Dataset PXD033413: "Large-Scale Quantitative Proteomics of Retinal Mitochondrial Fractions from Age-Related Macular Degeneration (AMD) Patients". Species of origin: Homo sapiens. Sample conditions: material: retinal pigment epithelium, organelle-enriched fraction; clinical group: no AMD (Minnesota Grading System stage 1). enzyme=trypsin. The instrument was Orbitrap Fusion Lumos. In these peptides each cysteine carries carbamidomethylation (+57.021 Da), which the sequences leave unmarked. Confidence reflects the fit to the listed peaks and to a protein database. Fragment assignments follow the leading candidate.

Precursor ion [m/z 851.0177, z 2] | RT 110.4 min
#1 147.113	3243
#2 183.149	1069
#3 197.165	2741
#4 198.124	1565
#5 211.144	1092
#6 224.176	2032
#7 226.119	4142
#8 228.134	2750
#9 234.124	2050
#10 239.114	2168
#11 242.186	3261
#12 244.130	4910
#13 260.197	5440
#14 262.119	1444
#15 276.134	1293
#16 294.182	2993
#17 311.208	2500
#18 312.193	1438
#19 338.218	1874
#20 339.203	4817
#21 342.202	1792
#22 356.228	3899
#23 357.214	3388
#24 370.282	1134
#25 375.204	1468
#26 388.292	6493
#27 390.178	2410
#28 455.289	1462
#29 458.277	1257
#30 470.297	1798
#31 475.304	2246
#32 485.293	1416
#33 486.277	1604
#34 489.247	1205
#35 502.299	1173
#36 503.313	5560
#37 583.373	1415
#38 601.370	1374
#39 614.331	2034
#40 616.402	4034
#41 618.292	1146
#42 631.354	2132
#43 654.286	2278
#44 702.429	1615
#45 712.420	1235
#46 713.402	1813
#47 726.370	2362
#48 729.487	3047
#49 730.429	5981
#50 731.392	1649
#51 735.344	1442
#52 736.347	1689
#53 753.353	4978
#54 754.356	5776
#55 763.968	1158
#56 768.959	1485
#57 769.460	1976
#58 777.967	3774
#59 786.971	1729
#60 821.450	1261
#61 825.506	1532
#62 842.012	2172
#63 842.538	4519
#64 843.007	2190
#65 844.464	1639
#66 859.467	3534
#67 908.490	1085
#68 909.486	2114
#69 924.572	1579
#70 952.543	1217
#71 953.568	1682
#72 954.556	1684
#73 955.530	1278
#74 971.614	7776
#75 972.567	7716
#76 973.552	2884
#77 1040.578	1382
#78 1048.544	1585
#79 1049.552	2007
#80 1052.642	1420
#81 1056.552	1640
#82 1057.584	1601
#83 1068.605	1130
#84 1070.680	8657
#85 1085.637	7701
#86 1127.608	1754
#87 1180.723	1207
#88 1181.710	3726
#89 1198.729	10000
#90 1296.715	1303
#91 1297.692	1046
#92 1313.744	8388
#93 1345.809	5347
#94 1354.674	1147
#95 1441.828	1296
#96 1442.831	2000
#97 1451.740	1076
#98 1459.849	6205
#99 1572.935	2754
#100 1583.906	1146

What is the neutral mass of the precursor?
It comes to 1700.021 Da, via (m/z − 1.00728) × 2.

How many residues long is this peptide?
Peptide length = 14 residues.

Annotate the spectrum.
[(1198.729, "b10"), (1070.680, "y9"), (1313.744, "b11"), (971.614, "y8"), (1085.637, "b9"), (388.292, "y3"), (1459.849, "y12"), (730.429, "b6"), (260.197, "y2"), (1345.809, "y11"), (244.130, "internal DK"), (339.203, "b3-NH3"), (616.402, "y5"), (356.228, "b3"), (777.967, "b13(2+)"), (859.467, "b7"), (357.214, "internal LDK"), (242.186, "b2"), (147.113, "y1"), (729.487, "y6"), (1572.935, "y13"), (228.134, "internal LN"), (390.178, "internal NFQ"), (842.012, "precursor-H2O(2+)"), (631.354, "b5"), (234.124, "internal NF-CO"), (614.331, "b5-NH3"), (224.176, "b2-H2O"), (1442.831, "y12-NH3"), (769.460, "b13-H2O(2+) 13C"), (338.218, "b3-H2O"), (713.402, "b6-NH3"), (470.297, "internal LLDK"), (342.202, "internal VEL"), (786.971, "y13(2+)"), (702.429, "a6"), (768.959, "b13-H2O(2+)"), (375.204, "internal LNF"), (455.289, "internal VELL"), (262.119, "internal NF"), (1296.715, "b11-NH3"), (1441.828, "b12"), (276.134, "internal FQ"), (955.530, "b8-NH3"), (712.420, "b6-H2O"), (489.247, "internal NFQV"), (370.282, "y3-H2O"), (1068.605, "b9-NH3")]

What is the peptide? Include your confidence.
1. KLNFQVELLLDKLK (99%)
Probably co-isolated: THTQDAVPLTLGQEFSGYVQQVK [z=3] - b2 239.114, y4 502.299, y5 601.370, b6 654.286, b7 753.353, y7 821.450